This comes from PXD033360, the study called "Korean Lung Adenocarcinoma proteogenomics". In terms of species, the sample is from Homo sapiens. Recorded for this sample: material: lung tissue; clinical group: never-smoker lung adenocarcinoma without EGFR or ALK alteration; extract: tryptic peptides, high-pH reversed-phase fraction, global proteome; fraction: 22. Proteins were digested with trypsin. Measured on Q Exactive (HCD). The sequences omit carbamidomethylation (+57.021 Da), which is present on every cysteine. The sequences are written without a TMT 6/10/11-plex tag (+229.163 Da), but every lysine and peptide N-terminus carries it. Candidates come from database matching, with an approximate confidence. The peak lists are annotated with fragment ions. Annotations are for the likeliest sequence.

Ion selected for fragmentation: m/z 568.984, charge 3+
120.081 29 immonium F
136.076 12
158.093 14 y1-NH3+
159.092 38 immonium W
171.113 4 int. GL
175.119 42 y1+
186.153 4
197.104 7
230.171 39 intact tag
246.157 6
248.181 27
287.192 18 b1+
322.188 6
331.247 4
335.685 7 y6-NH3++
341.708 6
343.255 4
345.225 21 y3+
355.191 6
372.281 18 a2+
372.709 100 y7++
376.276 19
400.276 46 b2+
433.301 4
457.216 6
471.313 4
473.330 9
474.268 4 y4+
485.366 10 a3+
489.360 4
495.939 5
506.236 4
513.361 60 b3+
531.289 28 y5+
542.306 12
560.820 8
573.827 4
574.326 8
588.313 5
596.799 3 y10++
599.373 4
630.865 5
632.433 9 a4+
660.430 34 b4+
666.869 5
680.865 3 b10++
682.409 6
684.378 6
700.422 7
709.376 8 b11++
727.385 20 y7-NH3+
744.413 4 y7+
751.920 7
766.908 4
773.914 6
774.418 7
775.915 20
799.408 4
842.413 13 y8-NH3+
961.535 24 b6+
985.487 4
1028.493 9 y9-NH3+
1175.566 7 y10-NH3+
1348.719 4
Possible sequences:
#1 GLLFWDGRGEGLR | high
Theoretical neutral mass: 1703.9310 Da
Intensity explained: 70%
Bond coverage: 10 of 12
Protein match: Inter-alpha-trypsin inhibitor heavy chain H4 (ITIH4, Q14624)
Location: 846-858
Taxon: Homo sapiens
Residues whose order the peaks leave open: W5-D6, G7-R8